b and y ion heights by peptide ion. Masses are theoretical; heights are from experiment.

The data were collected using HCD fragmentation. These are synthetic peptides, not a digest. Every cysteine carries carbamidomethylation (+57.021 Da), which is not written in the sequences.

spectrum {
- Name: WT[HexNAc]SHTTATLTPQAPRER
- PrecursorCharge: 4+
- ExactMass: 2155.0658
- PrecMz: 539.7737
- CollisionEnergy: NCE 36
ProductMz, norm. int., annotation
175.119, 190, y1
279.161, 20, y4++
285.159, 20, y7+++
314.680, 20, y5++
427.236, 360, y7++
477.759, 140, y8++
526.950, 230, y14+++
534.301, 140, y9++
555.960, 100, y15+++
557.315, 70, y4
584.825, 290, y10++
620.344, 330, y11++
628.353, 30, y5
670.868, 820, y12++
721.392, 1000, y13++
789.921, 190, y14++
833.437, 360, y15++
853.464, 240, y7
954.512, 70, y8
}

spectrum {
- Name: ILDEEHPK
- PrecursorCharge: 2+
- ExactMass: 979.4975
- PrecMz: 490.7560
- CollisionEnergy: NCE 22
ProductMz, norm. int., annotation
227.175, 410, b2
244.166, 110, y2
342.202, 50, b3
377.672, 30, y6++
381.224, 30, y3
434.214, 130, y7++
471.245, 20, b4
510.267, 50, y4
639.310, 70, y5
737.346, 90, b6
754.337, 1000, y6
867.421, 220, y7
}

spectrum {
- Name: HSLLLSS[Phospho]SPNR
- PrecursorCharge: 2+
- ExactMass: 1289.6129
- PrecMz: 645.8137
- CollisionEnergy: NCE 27
ProductMz, norm. int., annotation
175.119, 200, y1
225.098, 1000, b2
338.182, 440, b3
386.215, 260, y3
451.266, 420, b4
473.247, 90, y4
564.350, 200, b5
727.277, 280, y6
840.361, 160, y7
953.445, 220, y8
1066.529, 310, y9
1153.561, 270, y10
}

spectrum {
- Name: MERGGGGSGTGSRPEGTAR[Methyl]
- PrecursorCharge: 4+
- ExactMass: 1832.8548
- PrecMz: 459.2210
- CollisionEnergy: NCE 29
ProductMz, norm. int., annotation
189.135, 40, y1
261.090, 10, b2
322.672, 40, y6++
349.184, 40, y10+++
366.658, 30, b8++
417.191, 10, b3
418.241, 40, y4
444.238, 130, y8++
472.749, 1000, y9++
523.273, 430, y10++
525.265, 120, y17+++
531.234, 40, b5
551.784, 630, y11++
568.279, 630, y18+++
588.256, 90, b6
595.300, 80, y12++
623.810, 30, y13++
644.336, 110, y6
645.277, 260, b7
732.309, 100, b8
789.331, 120, b9
}

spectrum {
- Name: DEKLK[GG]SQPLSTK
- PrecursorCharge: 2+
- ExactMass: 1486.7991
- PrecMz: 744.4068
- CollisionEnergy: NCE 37
ProductMz, norm. int., annotation
147.113, 310, y1
248.160, 400, y2
335.193, 680, y3
373.172, 100, b3
486.256, 360, b4
545.329, 1000, y5
622.372, 220, y10++
728.394, 230, b5
760.420, 470, y7
943.484, 120, b7
1002.558, 450, y8
1115.642, 310, y9
}

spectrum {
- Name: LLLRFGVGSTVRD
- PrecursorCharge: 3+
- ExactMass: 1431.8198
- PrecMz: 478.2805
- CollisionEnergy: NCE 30
ProductMz, norm. int., annotation
227.175, 70, b2
290.146, 10, y2
389.214, 40, y3
490.262, 70, y4
547.291, 60, y10++
577.294, 50, y5
603.833, 1000, y11++
634.315, 190, y6
660.375, 440, y12++
700.450, 80, b6
799.519, 30, b7
856.540, 10, b8
937.474, 20, y9
}

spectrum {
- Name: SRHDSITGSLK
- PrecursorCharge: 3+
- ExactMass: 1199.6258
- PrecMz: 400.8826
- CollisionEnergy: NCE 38
ProductMz, norm. int., annotation
147.113, 720, y1
191.103, 320, b3++
244.140, 570, b2
248.617, 1000, b4++
260.197, 330, y2
292.133, 830, b5++
347.229, 210, y3
348.675, 30, b6++
353.211, 90, y7++
381.199, 440, b3
399.199, 40, b7++
404.250, 370, y4
427.709, 100, b8++
496.226, 990, b4
505.298, 600, y5
583.258, 920, b5
618.382, 60, y6
696.342, 100, b6
705.414, 30, y7
854.411, 70, b8
941.444, 20, b9
}

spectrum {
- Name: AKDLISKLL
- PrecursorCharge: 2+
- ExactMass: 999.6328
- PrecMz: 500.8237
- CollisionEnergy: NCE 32
ProductMz, norm. int., annotation
132.102, 220, y1
200.139, 900, b2
245.186, 530, y2
315.166, 620, b3
373.281, 320, y3
378.734, 60, b7++
428.250, 390, b4
435.276, 320, b8++
460.313, 810, y4
465.305, 460, y8++
541.334, 420, b5
573.397, 390, y5
628.366, 260, b6
686.481, 270, y6
756.461, 630, b7
801.508, 1000, y7
869.545, 210, b8
}

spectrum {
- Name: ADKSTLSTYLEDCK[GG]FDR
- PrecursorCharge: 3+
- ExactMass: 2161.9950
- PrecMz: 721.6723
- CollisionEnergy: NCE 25
ProductMz, norm. int., annotation
175.119, 220, y1
187.071, 50, b2
290.146, 180, y2
315.166, 80, b3
340.180, 40, y4++
402.198, 110, b4
402.709, 20, b8++
420.195, 230, y5++
437.214, 330, y3
477.709, 240, y6++
484.240, 120, b9++
503.246, 60, b5
540.782, 80, b10++
542.230, 190, y7++
598.772, 350, y8++
605.304, 40, b11++
616.330, 250, b6
662.817, 40, b12++
679.352, 260, y4
680.304, 170, y9++
703.362, 180, b7
730.827, 130, y10++
774.343, 220, y11++
804.410, 350, b8
830.885, 120, y12++
839.383, 360, y5
863.901, 30, b14++
881.409, 100, y13++
924.925, 260, y14++
937.435, 50, b15++
954.410, 840, y6
967.473, 540, b9
988.973, 90, y15++
994.949, 80, b16++
1080.557, 160, b10
1083.452, 1000, y7
1196.536, 390, y8
1209.600, 70, b11
1324.627, 70, b12
1359.600, 120, y9
1460.647, 20, y10
1547.679, 30, y11
}

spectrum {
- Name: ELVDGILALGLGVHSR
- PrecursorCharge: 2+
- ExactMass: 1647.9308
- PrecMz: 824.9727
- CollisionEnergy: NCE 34
ProductMz, norm. int., annotation
175.119, 240, y1
243.134, 630, b2
262.151, 100, y2
342.202, 120, b3
399.210, 230, y3
457.229, 100, b4
498.278, 70, y4
514.251, 60, b5
555.300, 320, y5
627.335, 130, b6
668.384, 160, y6
725.405, 790, y7
811.456, 30, b8
838.489, 620, y8
909.526, 910, y9
1022.611, 1000, y10
1135.695, 100, y11
1192.716, 260, y12
1307.743, 390, y13
1406.811, 50, y14
}

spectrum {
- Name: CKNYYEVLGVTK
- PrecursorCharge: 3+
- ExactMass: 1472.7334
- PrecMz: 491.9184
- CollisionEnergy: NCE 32
ProductMz, norm. int., annotation
147.113, 390, y1
248.160, 690, y2
259.171, 100, y5++
283.623, 20, b4++
289.133, 120, b2
347.229, 130, y3
365.155, 20, b5++
403.176, 150, b3
404.250, 1000, y4
429.676, 120, b6++
479.210, 30, b7++
517.334, 930, y5
566.239, 430, b4
616.403, 590, y6
729.302, 140, b5
745.445, 490, y7
858.345, 360, b6
908.509, 30, y8
957.413, 110, b7
}

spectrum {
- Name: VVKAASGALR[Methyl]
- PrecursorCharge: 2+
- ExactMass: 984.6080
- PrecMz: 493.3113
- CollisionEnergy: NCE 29
ProductMz, norm. int., annotation
189.135, 90, y1
199.144, 90, b2
327.239, 20, b3
394.243, 1000, y8++
398.276, 90, b4
430.277, 60, y4
443.777, 170, y9++
469.313, 30, b5
517.309, 200, y5
588.346, 390, y6
659.383, 800, y7
787.478, 430, y8
886.547, 10, y9
}